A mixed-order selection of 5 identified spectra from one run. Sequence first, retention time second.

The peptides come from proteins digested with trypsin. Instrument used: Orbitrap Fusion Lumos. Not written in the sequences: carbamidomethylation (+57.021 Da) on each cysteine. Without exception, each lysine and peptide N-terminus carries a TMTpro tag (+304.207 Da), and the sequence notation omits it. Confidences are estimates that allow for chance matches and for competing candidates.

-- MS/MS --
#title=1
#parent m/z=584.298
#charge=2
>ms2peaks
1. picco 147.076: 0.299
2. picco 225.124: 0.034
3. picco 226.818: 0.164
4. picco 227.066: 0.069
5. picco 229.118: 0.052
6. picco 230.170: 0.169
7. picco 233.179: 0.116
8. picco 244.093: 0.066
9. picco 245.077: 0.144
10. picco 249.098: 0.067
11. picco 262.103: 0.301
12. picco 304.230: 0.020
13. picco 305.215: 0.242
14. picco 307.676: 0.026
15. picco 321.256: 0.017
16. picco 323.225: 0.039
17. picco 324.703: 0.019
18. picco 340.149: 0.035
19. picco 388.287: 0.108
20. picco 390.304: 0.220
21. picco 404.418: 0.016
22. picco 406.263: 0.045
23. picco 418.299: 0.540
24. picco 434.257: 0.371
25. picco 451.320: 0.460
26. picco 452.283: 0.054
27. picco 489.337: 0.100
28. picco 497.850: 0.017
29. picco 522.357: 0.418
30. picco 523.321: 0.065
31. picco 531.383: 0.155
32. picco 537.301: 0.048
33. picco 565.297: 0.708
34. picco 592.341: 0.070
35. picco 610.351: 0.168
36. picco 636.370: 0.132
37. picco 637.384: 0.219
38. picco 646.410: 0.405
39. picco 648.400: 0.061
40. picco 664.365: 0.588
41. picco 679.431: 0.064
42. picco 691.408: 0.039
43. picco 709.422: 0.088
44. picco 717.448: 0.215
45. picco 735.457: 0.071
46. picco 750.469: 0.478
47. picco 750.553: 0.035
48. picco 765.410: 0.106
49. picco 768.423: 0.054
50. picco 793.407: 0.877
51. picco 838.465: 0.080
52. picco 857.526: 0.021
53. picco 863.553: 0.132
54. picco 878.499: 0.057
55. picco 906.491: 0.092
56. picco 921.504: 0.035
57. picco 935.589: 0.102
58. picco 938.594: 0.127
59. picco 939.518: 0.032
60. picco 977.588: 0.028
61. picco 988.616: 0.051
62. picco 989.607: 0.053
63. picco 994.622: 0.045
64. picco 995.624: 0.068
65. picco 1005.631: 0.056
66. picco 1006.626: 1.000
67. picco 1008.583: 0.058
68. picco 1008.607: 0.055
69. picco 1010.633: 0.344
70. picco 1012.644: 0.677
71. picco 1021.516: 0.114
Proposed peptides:
  EMVELDQ, firm, 99%
Assignments: 147.076 y1 | 244.093 y2-H2O | 245.077 y2-NH3 | 262.103 y2 | 305.215 tag ion | 406.263 a1 | 434.257 b1 | 537.301 a2 | 565.297 b2 | 636.370 a3 | 664.365 b3 | 765.410 a4 | 793.407 b4 | 878.499 a5 | 906.491 b5 | 1021.516 b6
tR = 60.1 min

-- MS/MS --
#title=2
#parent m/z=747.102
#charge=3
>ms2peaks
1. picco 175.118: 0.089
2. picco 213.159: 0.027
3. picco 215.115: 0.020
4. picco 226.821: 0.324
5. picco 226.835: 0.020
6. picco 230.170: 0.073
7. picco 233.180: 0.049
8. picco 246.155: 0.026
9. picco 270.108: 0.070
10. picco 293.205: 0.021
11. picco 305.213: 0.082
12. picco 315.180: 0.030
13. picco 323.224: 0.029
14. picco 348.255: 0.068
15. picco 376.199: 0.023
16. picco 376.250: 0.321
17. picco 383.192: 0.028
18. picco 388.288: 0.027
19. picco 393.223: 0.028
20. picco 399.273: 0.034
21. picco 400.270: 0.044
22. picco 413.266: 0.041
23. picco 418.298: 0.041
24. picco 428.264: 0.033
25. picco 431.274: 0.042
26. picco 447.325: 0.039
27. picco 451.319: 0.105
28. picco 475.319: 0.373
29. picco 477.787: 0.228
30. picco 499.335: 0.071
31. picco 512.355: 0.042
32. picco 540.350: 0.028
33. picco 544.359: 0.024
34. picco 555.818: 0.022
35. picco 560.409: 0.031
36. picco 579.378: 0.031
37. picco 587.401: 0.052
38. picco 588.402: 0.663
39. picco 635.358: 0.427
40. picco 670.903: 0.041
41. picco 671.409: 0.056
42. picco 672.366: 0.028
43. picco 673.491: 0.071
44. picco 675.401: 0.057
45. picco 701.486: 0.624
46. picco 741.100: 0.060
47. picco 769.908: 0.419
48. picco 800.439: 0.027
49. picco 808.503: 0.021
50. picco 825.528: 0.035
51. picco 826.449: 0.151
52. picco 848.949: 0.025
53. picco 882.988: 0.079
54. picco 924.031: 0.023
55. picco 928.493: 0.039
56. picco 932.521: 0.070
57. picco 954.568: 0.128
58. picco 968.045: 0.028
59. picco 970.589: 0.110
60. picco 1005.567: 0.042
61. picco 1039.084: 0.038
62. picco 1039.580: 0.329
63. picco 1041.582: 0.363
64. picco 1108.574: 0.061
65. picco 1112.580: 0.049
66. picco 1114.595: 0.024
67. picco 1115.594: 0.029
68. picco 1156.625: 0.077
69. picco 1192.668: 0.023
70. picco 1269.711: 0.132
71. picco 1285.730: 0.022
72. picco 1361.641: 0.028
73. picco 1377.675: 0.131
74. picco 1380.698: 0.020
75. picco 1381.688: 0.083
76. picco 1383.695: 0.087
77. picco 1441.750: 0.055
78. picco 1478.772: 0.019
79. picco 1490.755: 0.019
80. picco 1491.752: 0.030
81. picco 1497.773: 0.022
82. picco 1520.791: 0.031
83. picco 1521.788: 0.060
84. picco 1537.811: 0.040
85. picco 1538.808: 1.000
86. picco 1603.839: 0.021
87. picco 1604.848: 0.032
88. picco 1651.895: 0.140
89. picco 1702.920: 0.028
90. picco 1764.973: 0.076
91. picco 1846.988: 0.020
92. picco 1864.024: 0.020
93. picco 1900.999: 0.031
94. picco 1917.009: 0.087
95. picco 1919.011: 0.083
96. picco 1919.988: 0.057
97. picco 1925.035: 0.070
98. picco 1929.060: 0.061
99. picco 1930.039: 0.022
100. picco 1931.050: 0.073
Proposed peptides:
  AVLLPGDLSDEKFAR, firm, 99%
Assignments: 175.118 y1 | 213.159 int. VL | 246.155 y2 | 270.108 int. PGD | 305.213 tag ion | 348.255 a1 | 376.199 y3-NH3 | 376.250 b1 | 383.192 int. LPGD | 393.223 y3 | 413.266 y4++ | 447.325 a2 | 475.319 b2 | 477.787 y5++ | 560.409 a3 | 588.402 b3 | 635.358 y8++ | 673.491 a4 | 701.486 b4 | 741.100 precursor-H2O+++ | 769.908 y11++ | 808.503 y4-NH3 | 825.528 y4 | 826.449 y12++ | 882.988 y13++ | 924.031 b12++ | 932.521 y14++ | 954.568 y5 | 970.589 b7 | 1156.625 y7 | 1269.711 y8 | 1285.730 b10 | 1441.750 y10 | 1520.791 y11-H2O | 1521.788 y11-NH3 | 1538.808 y11 | 1651.895 y12 | 1764.973 y13
tR = 76.1 min

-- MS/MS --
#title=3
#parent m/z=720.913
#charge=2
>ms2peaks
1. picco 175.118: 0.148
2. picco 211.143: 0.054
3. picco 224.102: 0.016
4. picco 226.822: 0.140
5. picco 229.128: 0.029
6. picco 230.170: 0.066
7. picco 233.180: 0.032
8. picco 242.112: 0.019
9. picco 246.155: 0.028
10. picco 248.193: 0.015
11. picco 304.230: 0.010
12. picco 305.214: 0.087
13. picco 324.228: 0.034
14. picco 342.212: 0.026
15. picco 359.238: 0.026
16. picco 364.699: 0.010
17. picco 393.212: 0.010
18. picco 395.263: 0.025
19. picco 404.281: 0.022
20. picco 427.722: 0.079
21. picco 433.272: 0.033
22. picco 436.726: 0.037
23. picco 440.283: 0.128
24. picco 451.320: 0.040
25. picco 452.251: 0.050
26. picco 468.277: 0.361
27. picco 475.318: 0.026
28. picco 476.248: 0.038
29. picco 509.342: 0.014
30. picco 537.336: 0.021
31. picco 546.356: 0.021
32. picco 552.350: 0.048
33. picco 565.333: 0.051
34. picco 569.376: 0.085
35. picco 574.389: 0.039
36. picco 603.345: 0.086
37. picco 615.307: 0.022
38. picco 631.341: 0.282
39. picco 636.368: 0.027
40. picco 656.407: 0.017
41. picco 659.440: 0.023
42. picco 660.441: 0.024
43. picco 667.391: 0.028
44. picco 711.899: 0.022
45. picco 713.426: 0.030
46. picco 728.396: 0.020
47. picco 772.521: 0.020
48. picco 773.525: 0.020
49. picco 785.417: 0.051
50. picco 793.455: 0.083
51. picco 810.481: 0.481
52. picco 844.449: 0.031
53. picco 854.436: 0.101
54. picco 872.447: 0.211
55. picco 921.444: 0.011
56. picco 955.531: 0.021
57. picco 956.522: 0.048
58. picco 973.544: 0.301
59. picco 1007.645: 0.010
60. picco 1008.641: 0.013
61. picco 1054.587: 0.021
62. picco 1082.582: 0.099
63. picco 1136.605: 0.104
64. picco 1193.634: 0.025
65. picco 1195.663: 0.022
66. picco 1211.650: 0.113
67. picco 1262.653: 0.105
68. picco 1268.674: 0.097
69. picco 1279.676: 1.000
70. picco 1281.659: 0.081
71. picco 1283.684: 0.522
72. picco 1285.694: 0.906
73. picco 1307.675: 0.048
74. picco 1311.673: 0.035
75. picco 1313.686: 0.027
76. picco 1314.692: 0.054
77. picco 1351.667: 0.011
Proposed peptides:
  YYPGSPLIAR, firm, 99%
Assignments: 175.118 y1 | 224.102 int. PGS-H2O | 229.128 y2-NH3 | 242.112 int. PGS | 246.155 y2 | 305.214 tag ion | 324.228 int. PLI | 342.212 y3-NH3 | 359.238 y3 | 395.263 int. PLIA | 440.283 a1 | 452.251 int. PGSPL | 468.277 b1 | 552.350 y5-NH3 | 565.333 int. PGSPLI | 569.376 y5 | 603.345 a2 | 631.341 b2 | 656.407 y6 | 711.899 precursor-H2O++ | 713.426 y7 | 728.396 b3 | 785.417 b4 | 793.455 y8-NH3 | 810.481 y8 | 844.449 a5 | 854.436 b5-H2O | 872.447 b5 | 955.531 y9-H2O | 956.522 y9-NH3 | 973.544 y9 | 1054.587 a7 | 1082.582 b7 | 1195.663 b8
tR = 64.6 min

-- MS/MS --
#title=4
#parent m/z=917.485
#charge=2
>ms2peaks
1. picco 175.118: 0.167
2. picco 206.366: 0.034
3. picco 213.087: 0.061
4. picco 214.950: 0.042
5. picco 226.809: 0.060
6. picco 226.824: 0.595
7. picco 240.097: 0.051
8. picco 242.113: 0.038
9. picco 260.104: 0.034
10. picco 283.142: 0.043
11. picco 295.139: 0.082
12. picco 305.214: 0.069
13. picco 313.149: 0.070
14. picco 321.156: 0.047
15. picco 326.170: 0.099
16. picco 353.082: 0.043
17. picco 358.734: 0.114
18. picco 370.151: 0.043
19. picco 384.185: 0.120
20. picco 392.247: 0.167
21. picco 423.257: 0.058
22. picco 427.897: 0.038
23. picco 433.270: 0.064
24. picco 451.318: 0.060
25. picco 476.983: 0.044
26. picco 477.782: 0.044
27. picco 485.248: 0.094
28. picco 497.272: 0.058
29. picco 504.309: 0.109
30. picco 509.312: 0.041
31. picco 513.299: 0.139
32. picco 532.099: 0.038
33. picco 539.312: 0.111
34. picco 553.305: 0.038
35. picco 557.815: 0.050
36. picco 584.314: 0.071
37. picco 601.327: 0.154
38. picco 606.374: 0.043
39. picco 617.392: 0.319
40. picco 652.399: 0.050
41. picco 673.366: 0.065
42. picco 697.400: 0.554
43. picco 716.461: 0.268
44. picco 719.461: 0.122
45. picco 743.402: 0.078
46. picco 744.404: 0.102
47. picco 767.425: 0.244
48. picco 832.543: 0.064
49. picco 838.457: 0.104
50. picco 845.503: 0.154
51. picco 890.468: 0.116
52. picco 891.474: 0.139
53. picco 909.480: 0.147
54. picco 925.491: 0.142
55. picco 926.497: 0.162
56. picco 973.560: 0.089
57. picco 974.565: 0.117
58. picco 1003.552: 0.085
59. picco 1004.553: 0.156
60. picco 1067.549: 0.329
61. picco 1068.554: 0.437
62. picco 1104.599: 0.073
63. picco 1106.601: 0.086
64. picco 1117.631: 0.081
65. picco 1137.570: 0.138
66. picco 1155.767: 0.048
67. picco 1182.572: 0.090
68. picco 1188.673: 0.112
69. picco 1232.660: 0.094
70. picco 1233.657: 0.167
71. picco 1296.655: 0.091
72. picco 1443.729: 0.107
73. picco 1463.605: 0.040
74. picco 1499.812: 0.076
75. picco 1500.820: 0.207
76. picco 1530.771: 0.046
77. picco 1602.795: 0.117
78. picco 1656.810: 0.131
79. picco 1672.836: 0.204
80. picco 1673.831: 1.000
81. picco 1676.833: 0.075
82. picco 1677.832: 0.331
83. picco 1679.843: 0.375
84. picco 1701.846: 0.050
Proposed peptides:
  SFLDASPDLVFYR, firm, 99%
Assignments: 175.118 y1 | 305.214 tag ion | 321.156 y2-NH3 | 326.170 int. PDL | 392.247 b1 | 485.248 y3 | 539.312 b2 | 584.314 y4 | 652.399 b3 | 697.400 y5 | 767.425 b4 | 838.457 b5 | 891.474 y7-H2O | 909.480 y7 | 925.491 b6 | 926.497 b6 M+1 | 1067.549 y9 | 1068.554 y9 M+1 | 1137.570 b8 | 1182.572 y10
tR = 86.3 min

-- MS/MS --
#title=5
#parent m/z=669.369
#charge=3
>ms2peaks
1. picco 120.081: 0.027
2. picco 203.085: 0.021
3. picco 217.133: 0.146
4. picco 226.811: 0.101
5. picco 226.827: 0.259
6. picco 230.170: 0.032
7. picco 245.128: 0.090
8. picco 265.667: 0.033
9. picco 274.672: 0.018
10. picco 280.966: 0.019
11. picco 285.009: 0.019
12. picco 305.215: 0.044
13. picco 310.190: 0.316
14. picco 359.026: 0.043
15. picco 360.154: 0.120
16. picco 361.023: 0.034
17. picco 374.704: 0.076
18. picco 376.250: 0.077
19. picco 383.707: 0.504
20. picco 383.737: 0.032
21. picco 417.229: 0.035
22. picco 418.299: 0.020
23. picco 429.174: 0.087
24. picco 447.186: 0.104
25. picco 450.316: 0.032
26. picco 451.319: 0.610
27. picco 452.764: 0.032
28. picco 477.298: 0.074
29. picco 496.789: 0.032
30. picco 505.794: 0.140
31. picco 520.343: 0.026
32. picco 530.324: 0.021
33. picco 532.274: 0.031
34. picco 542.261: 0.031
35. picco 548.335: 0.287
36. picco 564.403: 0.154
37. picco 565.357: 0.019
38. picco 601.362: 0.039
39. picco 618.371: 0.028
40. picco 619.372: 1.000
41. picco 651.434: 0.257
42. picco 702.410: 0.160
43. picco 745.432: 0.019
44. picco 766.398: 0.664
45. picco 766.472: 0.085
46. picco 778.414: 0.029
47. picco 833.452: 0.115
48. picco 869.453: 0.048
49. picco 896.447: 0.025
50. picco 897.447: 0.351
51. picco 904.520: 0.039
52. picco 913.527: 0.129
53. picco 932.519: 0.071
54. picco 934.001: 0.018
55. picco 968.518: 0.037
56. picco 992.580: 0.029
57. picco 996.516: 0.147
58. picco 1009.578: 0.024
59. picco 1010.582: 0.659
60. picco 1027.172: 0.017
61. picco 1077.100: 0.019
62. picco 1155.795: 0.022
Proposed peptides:
  ATAAM[+15.9949]MVPFDSIK, firm, 99%
Assignments: 120.081 F immonium | 217.133 int. PF-CO | 245.128 int. PF | 305.215 tag ion | 360.154 int. PFD | 376.250 b1 | 383.737 y4++ | 447.186 int. PFDS | 451.319 y1 | 477.298 b2 | 496.789 y6-H2O++ | 505.794 y6++ | 520.343 a3 | 530.324 b3-H2O | 548.335 b3 | 564.403 y2 | 601.362 b4-H2O | 619.372 b4 | 651.434 y3 | 702.410 b5-CH4SO | 833.452 b6-CH4SO | 869.453 a6 | 897.447 b6 | 913.527 y5 | 932.519 b7-CH4SO | 968.518 a7 | 992.580 y6-H2O | 996.516 b7 | 1010.582 y6
tR = 77.3 min